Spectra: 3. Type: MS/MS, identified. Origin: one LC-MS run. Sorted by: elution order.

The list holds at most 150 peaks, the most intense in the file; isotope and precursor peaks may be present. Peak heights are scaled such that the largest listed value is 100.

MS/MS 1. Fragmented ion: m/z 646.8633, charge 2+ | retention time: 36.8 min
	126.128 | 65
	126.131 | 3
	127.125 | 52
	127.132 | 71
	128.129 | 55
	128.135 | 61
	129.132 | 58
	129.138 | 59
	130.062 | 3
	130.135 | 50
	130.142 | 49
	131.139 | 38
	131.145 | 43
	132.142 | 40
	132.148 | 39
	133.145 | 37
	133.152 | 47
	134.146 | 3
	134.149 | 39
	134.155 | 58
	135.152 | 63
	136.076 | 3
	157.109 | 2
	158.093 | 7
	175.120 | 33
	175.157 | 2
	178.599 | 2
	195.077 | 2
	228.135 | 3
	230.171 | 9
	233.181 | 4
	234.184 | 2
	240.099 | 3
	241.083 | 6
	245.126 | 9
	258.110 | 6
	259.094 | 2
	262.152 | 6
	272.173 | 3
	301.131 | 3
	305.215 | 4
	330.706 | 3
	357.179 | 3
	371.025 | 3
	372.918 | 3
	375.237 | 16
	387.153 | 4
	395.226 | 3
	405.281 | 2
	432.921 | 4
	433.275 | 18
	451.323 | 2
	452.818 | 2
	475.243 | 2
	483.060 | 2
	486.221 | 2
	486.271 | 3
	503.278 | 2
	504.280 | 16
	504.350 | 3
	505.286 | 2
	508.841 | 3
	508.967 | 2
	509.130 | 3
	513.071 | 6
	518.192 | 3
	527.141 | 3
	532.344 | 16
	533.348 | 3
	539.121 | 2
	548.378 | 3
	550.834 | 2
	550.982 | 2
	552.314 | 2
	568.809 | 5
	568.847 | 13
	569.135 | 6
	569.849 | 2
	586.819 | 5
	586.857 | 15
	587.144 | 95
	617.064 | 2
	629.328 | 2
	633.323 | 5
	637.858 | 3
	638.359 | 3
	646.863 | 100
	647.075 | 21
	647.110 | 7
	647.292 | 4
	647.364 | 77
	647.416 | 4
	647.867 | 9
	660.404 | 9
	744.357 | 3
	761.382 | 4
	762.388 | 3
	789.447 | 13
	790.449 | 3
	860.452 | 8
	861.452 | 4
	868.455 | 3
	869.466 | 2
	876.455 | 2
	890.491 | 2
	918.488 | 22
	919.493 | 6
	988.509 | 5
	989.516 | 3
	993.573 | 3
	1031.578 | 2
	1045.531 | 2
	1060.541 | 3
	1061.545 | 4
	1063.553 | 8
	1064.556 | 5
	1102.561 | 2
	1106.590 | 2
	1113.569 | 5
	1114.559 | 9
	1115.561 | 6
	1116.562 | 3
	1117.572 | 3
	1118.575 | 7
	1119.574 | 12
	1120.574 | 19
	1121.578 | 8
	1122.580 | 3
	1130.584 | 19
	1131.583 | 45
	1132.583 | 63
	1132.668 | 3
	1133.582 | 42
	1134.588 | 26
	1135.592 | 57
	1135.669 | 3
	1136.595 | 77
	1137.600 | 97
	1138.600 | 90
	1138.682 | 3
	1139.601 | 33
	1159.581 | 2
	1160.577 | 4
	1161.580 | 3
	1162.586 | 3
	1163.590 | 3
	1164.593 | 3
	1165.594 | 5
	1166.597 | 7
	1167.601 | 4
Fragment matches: 175.120 (y1 +R), 262.152 (y2 +S), 375.237 (y3 +I), 504.280 (y4 +E), 633.323 (y5 +E), 761.382 (y6 +Q), 860.452 (y7 +V), 433.275 (b1 +[TMTpro]-Q), 532.344 (b2 +V), 660.404 (b3 +Q), 789.447 (b4 +E), 918.488 (b5 +E), 1031.578 (b6 +I), 157.109 (y1-18), 158.093 (y1-17), 245.126 (y2-17), 486.271 (y4-18), 744.357 (y6-17), 405.281 (a1), 504.350 (a2), 890.491 (a5), 637.858 (parent-18^2), 646.863 (parent^2), 357.179 (internal VQE), 387.153 (internal QEE), 486.221 (internal VQEE), 305.215 (whole tag), 126.128 (reporter), 126.131 (reporter), 127.125 (reporter), 127.132 (reporter), 128.129 (reporter), 128.135 (reporter), 129.132 (reporter), 129.138 (reporter), 130.135 (reporter), 130.142 (reporter), 131.139 (reporter), 131.145 (reporter), 132.142 (reporter), 132.148 (reporter), 133.145 (reporter), 133.152 (reporter), 134.146 (reporter), 134.149 (reporter), 134.155 (reporter), 135.152 (reporter), 505.286 (y4 iso1), 533.348 (b2 iso1), 638.359 (parent-18^2 iso1), 762.388 (y6 iso1), 790.449 (b4 iso1), 861.452 (y7 iso1), 919.493 (b5 iso1)
Sequences that fit:
* [TMTpro]-QVQEEISR, 99%
Formula: C48[13C]7H94N14[15N]2O19
Theoretical neutral mass: 1291.7057 Da
Bond coverage: 7 of 7
Precursor neutral mass: 1291.712 Da

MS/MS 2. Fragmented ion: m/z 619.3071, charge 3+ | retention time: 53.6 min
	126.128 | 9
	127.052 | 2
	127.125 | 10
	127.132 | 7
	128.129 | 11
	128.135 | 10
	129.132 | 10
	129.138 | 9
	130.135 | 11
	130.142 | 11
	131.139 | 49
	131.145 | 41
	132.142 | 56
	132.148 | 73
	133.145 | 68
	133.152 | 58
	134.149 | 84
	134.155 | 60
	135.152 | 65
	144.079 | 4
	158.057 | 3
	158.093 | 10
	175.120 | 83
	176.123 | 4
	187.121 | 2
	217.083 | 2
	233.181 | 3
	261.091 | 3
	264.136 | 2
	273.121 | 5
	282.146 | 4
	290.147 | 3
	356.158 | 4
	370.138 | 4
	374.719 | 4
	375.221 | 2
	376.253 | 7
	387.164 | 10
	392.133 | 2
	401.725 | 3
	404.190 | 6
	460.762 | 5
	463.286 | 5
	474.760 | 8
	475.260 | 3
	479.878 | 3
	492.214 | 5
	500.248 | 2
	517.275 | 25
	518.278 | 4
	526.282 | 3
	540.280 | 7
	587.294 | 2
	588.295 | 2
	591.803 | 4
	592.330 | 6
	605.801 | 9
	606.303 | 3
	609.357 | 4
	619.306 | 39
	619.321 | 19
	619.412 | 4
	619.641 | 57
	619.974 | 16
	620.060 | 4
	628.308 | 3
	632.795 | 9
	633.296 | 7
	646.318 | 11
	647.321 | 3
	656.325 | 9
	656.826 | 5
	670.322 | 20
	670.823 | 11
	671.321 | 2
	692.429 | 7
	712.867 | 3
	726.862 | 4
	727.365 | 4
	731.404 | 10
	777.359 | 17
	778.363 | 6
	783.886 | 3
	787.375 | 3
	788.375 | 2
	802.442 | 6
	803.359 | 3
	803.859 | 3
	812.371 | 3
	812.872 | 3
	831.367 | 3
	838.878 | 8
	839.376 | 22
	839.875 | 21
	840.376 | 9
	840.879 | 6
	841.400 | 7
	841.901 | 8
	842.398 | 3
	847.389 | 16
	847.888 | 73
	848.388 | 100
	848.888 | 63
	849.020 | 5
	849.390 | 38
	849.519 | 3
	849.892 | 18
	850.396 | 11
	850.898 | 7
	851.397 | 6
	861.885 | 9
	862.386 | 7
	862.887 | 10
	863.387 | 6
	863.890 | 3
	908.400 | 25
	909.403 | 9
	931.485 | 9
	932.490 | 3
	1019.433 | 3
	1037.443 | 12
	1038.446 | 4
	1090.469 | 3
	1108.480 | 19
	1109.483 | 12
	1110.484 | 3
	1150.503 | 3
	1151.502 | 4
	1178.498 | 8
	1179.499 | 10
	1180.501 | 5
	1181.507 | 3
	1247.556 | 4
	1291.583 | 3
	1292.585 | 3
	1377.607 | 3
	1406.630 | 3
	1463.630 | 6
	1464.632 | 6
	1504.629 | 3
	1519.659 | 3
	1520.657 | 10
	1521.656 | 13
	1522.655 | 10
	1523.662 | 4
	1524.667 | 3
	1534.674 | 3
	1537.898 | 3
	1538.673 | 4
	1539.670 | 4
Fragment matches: 175.120 (y1 +R), 290.147 (y2 +D), 404.190 (y3 +N), 517.275 (y4 +L), 646.318 (y5 +E), 777.359 (y6 +M), 908.400 (y7 +M), 1037.443 (y8 +E), 1108.480 (y9 +A), 632.795 (y10^2 +R), 376.253 (b1 +[TMTpro]-A), 463.286 (b2 +S), 592.330 (b3 +E), 374.719 (b4^2 +R), 474.760 (b6^2 +AE), 540.280 (b7^2 +M), 605.801 (b8^2 +M), 670.322 (b9^2 +E), 726.862 (b10^2 +L), 783.886 (b11^2 +N), 841.400 (b12^2 +D), 158.093 (y1-17), 273.121 (y2-17), 387.164 (y3-17), 500.248 (y4-17), 628.308 (y5-18), 1019.433 (y8-18), 1090.469 (y9-18), 1247.556 (y10-17), 1463.630 (y12-17), 731.404 (b4-17), 802.442 (b5-17), 401.725 (b5-17^2), 931.485 (b6-17), 619.306 (parent^3), 217.083 (internal SE), 261.091 (internal EM), 392.133 (internal EMM), 126.128 (reporter), 127.125 (reporter), 127.132 (reporter), 128.129 (reporter), 128.135 (reporter), 129.132 (reporter), 129.138 (reporter), 130.135 (reporter), 130.142 (reporter), 131.139 (reporter), 131.145 (reporter), 132.142 (reporter), 132.148 (reporter), 133.145 (reporter), 133.152 (reporter), 134.149 (reporter), 134.155 (reporter), 135.152 (reporter), 176.123 (y1 iso1), 375.221 (b4^2 iso1), 475.260 (b6^2 iso1), 518.278 (y4 iso1), 606.303 (b8^2 iso1), 619.641 (parent^3 iso1), 619.974 (parent^3 iso2), 633.296 (y10^2 iso1), 647.321 (y5 iso1), 670.823 (b9^2 iso1), 671.321 (b9^2 iso2), 727.365 (b10^2 iso1), 778.363 (y6 iso1), 841.901 (b12^2 iso1), 842.398 (b12^2 iso2), 909.403 (y7 iso1), 932.490 (b6-17 iso1), 1038.446 (y8 iso1), 1109.483 (y9 iso1), 1110.484 (y9 iso2), 1464.632 (y12-17 iso1)
Sequences that fit:
* [TMTpro]-ASERAEMMELNDR, 99%
Formula: C68[13C]7H127N21[15N]2O27S2
Theoretical neutral mass: 1854.8889 Da
Bond coverage: 12 of 12
Precursor neutral mass: 1854.899 Da

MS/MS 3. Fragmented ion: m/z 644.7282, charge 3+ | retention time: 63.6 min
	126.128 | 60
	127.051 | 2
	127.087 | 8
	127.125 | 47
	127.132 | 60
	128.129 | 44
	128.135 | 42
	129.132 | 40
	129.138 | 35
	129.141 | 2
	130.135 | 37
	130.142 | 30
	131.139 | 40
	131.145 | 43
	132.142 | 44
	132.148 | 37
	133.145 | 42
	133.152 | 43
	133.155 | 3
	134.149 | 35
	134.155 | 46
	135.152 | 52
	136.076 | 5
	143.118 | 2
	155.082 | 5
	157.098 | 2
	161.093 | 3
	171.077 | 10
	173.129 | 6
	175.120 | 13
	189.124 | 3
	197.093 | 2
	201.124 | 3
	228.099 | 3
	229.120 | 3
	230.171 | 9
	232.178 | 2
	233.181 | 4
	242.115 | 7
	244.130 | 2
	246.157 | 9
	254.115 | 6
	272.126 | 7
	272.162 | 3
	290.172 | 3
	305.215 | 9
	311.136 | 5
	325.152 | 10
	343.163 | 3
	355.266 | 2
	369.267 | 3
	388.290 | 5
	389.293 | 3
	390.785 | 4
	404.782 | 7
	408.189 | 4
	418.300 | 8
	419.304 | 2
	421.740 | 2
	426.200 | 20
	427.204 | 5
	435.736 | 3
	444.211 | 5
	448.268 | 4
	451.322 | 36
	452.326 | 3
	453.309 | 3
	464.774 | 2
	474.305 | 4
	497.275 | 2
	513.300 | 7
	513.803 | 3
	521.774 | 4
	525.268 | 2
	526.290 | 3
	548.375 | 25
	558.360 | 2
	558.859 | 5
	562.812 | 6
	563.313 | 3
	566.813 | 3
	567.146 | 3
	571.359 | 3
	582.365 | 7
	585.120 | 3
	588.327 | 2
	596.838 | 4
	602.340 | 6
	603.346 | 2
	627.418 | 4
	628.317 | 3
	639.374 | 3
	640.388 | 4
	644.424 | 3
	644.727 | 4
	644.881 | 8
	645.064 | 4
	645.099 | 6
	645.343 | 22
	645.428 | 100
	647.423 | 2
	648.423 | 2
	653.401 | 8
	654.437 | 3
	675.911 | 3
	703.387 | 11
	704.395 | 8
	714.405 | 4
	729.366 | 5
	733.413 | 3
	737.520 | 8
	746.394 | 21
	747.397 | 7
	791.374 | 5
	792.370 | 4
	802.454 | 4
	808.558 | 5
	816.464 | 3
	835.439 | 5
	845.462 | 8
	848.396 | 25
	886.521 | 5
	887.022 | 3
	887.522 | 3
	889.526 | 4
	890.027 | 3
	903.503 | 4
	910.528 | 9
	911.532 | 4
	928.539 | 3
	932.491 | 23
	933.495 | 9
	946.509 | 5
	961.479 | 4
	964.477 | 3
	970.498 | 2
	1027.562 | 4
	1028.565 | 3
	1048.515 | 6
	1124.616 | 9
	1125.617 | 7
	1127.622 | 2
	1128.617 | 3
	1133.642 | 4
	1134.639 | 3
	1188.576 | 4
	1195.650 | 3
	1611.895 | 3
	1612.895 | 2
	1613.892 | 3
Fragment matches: 451.322 (y1 +K[TMTpro]), 582.365 (y2 +M), 653.401 (y3 +A), 816.464 (y4 +Y), 1027.562 (y6 +PN), 1124.616 (y7 +P), 562.812 (y7^2), 1195.650 (y8 +A), 737.520 (b1 +[TMTpro]-K[TMTpro]), 369.267 (b1^2), 808.558 (b2 +A), 404.782 (b2^2), 453.309 (b3^2 +P), 558.859 (b5^2 +PN), 640.388 (b6^2 +Y), 675.911 (b7^2 +A), 644.727 (parent^3), 136.076 (imm Y), 305.215 (whole tag), 126.128 (reporter), 127.125 (reporter), 127.132 (reporter), 128.129 (reporter), 128.135 (reporter), 129.132 (reporter), 129.138 (reporter), 129.141 (reporter), 130.135 (reporter), 130.142 (reporter), 131.139 (reporter), 131.145 (reporter), 132.142 (reporter), 132.148 (reporter), 133.145 (reporter), 133.152 (reporter), 133.155 (reporter), 134.149 (reporter), 134.155 (reporter), 135.152 (reporter), 452.326 (y1 iso1), 563.313 (y7^2 iso1), 645.064 (parent^3 iso1), 1028.565 (y6 iso1), 1125.617 (y7 iso1)
Sequences that fit:
* [TMTpro]-K[TMTpro]APPNYAMK[TMTpro], 99%
Formula: C70[13C]21H149N15[15N]6O21S
Theoretical neutral mass: 1931.1484 Da
Bond coverage: 7 of 8
Precursor neutral mass: 1931.163 Da

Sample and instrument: The material is from Mus musculus. Experimental condition: run type: fraction series; material: cerebellum; fraction: 30. Enzymatic digestion was performed using trypsin. Measured on Orbitrap Exploris 480 (HCD).